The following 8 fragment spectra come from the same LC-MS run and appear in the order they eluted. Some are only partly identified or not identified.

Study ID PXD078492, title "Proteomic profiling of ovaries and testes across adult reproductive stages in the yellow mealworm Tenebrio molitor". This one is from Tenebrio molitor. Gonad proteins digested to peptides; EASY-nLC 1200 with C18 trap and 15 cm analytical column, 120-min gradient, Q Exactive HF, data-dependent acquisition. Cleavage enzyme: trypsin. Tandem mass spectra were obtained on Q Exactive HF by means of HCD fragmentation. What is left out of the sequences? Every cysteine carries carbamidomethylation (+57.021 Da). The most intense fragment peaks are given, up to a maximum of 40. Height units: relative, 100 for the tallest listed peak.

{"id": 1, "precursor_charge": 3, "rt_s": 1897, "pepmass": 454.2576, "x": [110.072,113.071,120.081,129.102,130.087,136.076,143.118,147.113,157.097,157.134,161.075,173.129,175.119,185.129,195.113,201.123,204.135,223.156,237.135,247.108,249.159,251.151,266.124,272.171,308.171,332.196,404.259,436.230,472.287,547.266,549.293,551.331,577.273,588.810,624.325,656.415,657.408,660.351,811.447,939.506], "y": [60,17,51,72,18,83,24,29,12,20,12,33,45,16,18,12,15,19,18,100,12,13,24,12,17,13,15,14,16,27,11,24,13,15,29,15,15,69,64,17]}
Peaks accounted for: 110.072 is imm H; 120.081 is imm F; 136.076 is imm Y; 157.134 is a2; 175.119 is y1; 185.129 is b2; 308.171 is int AVH; 404.259 is y3; 436.230 is int AVHQ; 551.331 is y4; 811.447 is y6; 939.506 is y7
Peptide: IAVHQPYFTKR selected as M+1 (prob. 99%)
PTMs: none; Elemental formula: C64H98N18O15; Bonds covered: 6 of 10; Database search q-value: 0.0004

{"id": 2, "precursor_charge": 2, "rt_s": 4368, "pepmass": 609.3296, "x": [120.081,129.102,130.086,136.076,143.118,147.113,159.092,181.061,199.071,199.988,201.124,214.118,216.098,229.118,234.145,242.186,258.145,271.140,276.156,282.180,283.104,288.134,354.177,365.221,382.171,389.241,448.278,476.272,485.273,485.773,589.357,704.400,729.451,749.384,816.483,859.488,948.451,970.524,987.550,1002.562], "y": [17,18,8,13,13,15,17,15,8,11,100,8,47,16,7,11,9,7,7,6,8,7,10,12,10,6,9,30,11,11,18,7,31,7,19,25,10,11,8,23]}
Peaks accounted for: 129.102 is y1-H2O; 130.086 is y1-NH3; 147.113 is y1; 201.124 is a2; 214.118 is int NV; 229.118 is b2; 258.145 is y2-H2O; 271.140 is int GNV; 276.156 is y2; 389.241 is y3; 476.272 is y4; 485.273 is y9-H2O++; 485.773 is y9-H2O++ isotope; 589.357 is y5; 859.488 is y8; 970.524 is y9-NH3; 987.550 is y9
Peptide: DIQGNVISLEK selected as M+2 (prob. 80%); or DIQ(deam)GNVISLEK selected as M+1 (prob. 5%)
Either deamidation, or the instrument picked a heavier isotope.

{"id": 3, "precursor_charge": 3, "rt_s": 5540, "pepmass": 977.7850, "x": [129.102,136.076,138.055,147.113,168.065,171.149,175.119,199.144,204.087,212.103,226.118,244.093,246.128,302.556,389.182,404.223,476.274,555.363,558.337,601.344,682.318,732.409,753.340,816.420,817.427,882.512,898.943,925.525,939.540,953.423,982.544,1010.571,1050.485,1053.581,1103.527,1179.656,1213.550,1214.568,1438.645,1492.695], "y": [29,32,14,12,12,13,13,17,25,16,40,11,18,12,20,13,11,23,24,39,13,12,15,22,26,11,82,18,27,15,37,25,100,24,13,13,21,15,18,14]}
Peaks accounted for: 136.076 is imm Y; 175.119 is y1; 389.182 is int YPQ; 404.223 is y3; 682.318 is y5; 753.340 is y6; 953.423 is y8; 1050.485 is y9; 1103.527 is b9; 1213.550 is y10; 1438.645 is y12; 1492.695 is b12
Peptide: IKEEPIDDYPEYPQYPAEAYDQTR selected as M+1 (prob. 90%)
PTMs: none; Elemental formula: C132H188N30O46; Bonds covered: 9 of 23; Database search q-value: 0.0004

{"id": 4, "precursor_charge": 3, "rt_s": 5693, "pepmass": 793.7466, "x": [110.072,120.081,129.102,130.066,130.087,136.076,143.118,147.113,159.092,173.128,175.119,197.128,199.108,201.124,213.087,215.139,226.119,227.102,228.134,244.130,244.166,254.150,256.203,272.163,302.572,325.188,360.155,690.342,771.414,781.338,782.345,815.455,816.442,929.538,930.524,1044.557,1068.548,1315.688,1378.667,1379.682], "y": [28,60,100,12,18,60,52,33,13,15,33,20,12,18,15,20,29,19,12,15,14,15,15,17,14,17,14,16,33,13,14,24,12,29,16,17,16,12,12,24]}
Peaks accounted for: 120.081 is imm F; 129.102 is y1-H2O; 130.087 is y1-NH3; 147.113 is y1; 226.119 is b2-H2O; 227.102 is b2-NH3; 244.130 is b2; 815.455 is y7
Peptide: DKFEANLDVQQFKPEEITVK selected as M+1 (prob. 55%)

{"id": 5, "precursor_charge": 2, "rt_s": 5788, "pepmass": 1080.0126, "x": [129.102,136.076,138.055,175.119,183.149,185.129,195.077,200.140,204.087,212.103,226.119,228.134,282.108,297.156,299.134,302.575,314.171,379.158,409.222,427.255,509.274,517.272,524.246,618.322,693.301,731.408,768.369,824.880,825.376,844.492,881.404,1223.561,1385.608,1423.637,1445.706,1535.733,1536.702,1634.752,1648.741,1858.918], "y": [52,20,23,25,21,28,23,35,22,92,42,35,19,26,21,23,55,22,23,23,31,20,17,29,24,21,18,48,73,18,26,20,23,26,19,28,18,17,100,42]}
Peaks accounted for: 175.119 is y1; 195.077 is b2-NH3; 200.140 is int LN-CO; 212.103 is b2; 226.119 is int PQ; 228.134 is int LN; 282.108 is b3-NH3; 297.156 is int PQA; 299.134 is b3; 314.171 is int AEL; 379.158 is b4-NH3; 409.222 is y3; 509.274 is b5; 524.246 is y4; 824.880 is y14++; 825.376 is y14++ isotope; 881.404 is y7; 1223.561 is y10; 1423.637 is y12; 1648.741 is y14; 1858.918 is y16
Peptide: NPSPIPQAELNDEEVDFSR selected as M+2 (prob. 99%)
PTMs: none; Elemental formula: C92H141N25O35; Bonds covered: 9 of 18; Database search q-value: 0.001

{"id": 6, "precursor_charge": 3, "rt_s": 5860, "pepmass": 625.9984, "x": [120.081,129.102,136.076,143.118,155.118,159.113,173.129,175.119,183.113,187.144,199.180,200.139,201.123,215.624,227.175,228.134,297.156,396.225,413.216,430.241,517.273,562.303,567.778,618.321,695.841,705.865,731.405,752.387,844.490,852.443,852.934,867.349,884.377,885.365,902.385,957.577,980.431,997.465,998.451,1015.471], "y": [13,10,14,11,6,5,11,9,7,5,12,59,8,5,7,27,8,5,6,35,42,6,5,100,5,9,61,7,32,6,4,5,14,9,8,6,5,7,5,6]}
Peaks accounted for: 136.076 is imm Y; 143.118 is a2; 175.119 is y1; 567.778 is y9++; 695.841 is y12++; 752.387 is y13++; 852.443 is y15++
Peptide: GISILNAAPALDEYDRR selected as M+2 (prob. 70%)

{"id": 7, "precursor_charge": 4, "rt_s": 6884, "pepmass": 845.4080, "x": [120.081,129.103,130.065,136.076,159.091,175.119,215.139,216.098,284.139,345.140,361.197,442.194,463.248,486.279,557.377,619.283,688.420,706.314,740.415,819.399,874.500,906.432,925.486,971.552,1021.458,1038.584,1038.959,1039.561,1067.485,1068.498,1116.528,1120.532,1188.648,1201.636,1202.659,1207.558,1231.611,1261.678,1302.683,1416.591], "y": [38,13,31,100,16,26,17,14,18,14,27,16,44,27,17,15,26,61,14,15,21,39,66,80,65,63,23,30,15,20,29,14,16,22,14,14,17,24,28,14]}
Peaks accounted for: 136.076 is imm Y; 159.091 is imm W; 175.119 is y1; 216.098 is int GTG; 284.139 is int PW; 345.140 is int GTGE; 361.197 is y2; 442.194 is int PGTGE; 463.248 is b8++; 619.283 is y4; 706.314 is y5; 740.415 is b6; 819.399 is y6; 906.432 is y7; 925.486 is b8; 1021.458 is y8; 1120.532 is y9; 1201.636 is b10; 1207.558 is y10; 1302.683 is b11
Peptide: RIQINDNALYTPGTGEGPWSSVDSLSEEWR selected as M+1 (prob. 90%)
PTMs: none; Elemental formula: C147H221N41O51; Bonds covered: 13 of 29; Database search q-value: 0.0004

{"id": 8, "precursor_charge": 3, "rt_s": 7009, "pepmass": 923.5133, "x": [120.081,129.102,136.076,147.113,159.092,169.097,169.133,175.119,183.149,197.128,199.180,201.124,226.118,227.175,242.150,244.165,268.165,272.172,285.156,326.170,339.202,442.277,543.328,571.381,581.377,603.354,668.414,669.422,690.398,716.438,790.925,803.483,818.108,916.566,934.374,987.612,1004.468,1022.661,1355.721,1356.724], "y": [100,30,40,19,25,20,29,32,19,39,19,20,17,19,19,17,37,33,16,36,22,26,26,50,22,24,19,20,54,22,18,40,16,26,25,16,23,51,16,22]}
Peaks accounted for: 120.081 is imm F; 129.102 is y1-H2O; 147.113 is y1; 242.150 is int AVA; 268.165 is int PVA; 326.170 is int DPI; 339.202 is int VAPA; 571.381 is y5; 1004.468 is b10; 1022.661 is y10
Peptide: IVGFQDGATDPIDFPVAPAVAIPTLLK selected as M+3 (prob. 60%)